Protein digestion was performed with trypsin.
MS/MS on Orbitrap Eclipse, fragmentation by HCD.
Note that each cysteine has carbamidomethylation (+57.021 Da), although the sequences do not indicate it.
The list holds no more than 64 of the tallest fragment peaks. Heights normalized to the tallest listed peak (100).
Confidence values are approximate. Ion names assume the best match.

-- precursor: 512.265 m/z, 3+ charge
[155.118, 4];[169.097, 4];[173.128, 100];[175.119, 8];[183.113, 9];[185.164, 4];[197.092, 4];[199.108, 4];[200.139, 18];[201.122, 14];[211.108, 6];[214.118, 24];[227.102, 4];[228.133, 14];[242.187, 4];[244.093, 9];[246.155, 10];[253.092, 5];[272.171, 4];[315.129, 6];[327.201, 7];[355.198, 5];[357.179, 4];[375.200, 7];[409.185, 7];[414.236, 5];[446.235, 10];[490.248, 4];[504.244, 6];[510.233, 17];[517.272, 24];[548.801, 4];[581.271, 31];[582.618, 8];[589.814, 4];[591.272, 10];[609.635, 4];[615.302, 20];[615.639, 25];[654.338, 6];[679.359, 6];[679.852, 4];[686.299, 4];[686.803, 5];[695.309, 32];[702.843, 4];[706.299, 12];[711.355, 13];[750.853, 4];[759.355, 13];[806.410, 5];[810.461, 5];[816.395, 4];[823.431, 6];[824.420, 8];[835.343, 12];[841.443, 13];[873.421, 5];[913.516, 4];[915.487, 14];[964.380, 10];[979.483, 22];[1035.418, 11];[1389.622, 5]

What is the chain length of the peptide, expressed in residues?
Length: 14 residues.

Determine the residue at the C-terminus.
R (arginine).

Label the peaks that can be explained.
175.12 -> y1 +R | 409.19 -> y3 +SM[+15.9949] | 510.23 -> y4 +T | 581.27 -> y5 +A | 979.48 -> y9 | 490.25 -> y9++ | 589.81 -> y11++ +AK | 654.34 -> y12++ +E | 711.36 -> y13++ +N | 228.13 -> b2 +LN | 357.18 -> b3 +E | 841.44 -> b8 | 446.24 -> y4-CH4SO | 517.27 -> y5-CH4SO | 915.49 -> y9-CH4SO | 679.36 -> y13-CH4SO++ | 702.84 -> y13-NH3++ | 211.11 -> b2-NH3 | 823.43 -> b8-H2O | 824.42 -> b8-NH3 | 200.14 -> a2 | 315.13 -> internal-NEA | 414.24 -> internal-KPST

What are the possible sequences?
LNEAKPSTIATSM[+15.9949]R (very strong, 99%)